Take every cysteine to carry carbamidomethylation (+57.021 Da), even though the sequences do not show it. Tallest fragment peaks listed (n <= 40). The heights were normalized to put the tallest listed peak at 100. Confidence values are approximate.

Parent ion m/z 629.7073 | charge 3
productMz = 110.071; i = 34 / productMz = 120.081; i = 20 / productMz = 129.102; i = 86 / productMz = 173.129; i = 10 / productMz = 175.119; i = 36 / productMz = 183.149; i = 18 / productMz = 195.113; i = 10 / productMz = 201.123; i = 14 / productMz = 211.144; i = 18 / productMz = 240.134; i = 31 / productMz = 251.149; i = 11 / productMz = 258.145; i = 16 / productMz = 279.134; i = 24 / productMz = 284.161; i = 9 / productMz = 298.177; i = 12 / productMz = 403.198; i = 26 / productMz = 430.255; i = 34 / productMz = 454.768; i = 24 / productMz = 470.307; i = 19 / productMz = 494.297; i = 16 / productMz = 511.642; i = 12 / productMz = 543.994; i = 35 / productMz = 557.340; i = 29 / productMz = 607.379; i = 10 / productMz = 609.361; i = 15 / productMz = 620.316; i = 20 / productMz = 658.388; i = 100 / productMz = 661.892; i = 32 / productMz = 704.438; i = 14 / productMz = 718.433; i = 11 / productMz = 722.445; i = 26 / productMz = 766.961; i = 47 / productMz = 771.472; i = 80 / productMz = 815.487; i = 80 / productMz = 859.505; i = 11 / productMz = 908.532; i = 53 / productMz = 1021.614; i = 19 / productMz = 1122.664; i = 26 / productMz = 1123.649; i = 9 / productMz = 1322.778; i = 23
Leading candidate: KEPPLSLTIHLTSPVVR 0.99
Formula: C86H147N23O24 | Calculated mass: 1886.0989 Da | Error: +0.6 ppm | Bond coverage: 12 of 16 | Protein match: Interleukin enhancer-binding factor 3 (ILF3, Q12906) | Location: 161-177
Peak assignments: 110.071: immonium H; 173.129: int LS-CO; 175.119: y1; 183.149: int PL-CO; 195.113: int PP; 201.123: int LS; 211.144: int PL; 240.134: b2-H2O; 251.149: int IH; 258.145: b2; 284.161: int SPV; 298.177: int PLS; 454.768: y8++; 470.307: y4; 511.642: y14+++; 543.994: y15+++; 557.340: y5; 609.361: int PPLSLT; 658.388: y6; 661.892: y12++; 718.433: y13++; 766.961: y14++; 771.472: y7; 815.487: y15++; 908.532: y8; 1021.614: y9; 1122.664: y10; 1322.778: y12

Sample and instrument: organism=Homo sapiens. Note that fragmentation was by HCD.